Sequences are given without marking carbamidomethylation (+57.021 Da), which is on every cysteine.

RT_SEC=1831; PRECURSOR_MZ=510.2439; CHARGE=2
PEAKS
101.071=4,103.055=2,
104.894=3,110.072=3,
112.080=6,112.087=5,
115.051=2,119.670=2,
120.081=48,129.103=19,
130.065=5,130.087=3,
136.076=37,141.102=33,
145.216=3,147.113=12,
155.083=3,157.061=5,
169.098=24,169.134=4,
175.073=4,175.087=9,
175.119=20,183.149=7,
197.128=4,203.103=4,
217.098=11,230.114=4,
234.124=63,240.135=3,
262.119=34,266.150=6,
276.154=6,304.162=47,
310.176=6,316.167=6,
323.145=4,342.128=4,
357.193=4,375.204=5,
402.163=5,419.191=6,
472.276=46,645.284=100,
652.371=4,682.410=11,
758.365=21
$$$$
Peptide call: NFIPEDER, 99%
Modifications: none | Formula: C44H66N12O16 | Precursor mass error: +1.2 ppm | From protein: Proline iminopeptidase (pip, S6A3M7)
Fragment ions:
112.087,imm. R-NH3
120.081,imm. F
175.119,y1
234.124,a2
262.119,b2
304.162,y2
323.145,y5²⁺
342.128,int. PED
357.193,b3-H2O
375.204,b3
402.163,y3-NH3
419.191,y3
645.284,y5
758.365,y6

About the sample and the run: The sample: organism: Treponema pedis; material: cell pellet. Proteolytic enzyme: trypsin. Analysis was carried out on Q Exactive.